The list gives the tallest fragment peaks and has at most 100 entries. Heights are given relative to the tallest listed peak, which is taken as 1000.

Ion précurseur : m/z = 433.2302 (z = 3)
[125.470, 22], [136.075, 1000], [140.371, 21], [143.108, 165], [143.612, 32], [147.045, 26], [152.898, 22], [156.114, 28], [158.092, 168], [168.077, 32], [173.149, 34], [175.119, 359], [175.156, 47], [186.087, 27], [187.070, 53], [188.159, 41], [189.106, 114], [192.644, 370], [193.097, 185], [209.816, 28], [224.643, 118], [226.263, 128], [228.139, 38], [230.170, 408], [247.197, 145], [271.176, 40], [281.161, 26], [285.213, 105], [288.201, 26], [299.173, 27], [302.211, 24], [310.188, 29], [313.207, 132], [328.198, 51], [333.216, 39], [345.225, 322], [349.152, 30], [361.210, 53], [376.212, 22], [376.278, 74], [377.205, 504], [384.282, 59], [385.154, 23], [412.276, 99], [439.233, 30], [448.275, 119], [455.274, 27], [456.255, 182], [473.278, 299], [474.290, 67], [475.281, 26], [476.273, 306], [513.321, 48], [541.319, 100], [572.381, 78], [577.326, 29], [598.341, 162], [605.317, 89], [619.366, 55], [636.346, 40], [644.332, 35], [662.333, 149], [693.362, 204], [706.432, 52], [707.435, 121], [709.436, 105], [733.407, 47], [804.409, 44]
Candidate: (+229.16)-M(+15.99)VEGYQGLR, 0.99
PTMs: a TMT 6/10/11-plex tag on the N-terminus and oxidation on M1
Formula: C53[13C]4H93N14[15N]O17S
Calculated mass: 1296.6699 Da
Matched intensity: 64%
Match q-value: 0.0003
Protein: Plectin (PLEC, Q15149)
Peak identities:
imm. Y: 136.075
y1-NH3: 158.092
y1: 175.119
internal QG: 186.087
internal EG: 187.070
cleaved tag: 230.170
y2-NH3: 271.176
y2: 288.201
internal QGL: 299.173
y3-NH3: 328.198
y3: 345.225
internal GYQ: 349.152
b1: 377.205
b2-CH4SO: 412.276
a2: 448.275
y4-H2O: 455.274
y4-NH3: 456.255
y4: 473.278
b2: 476.273
b3-CH4SO: 541.319
a3: 577.326
b4-CH4SO: 598.341
b3: 605.317
y5: 636.346
b4-H2O: 644.332
b4: 662.333
y6: 693.362
y7-H2O: 804.409

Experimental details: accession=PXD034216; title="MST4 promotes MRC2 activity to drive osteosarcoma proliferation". The material is from Homo sapiens. Experimental condition: strain: SaOS-2; material: osteosarcoma cells; tmt mix: MST4 overexpression and empty vector control, three replicates each. Protease for the digest: trypsin. Spectra from Orbitrap Fusion, fragmentation method HCD.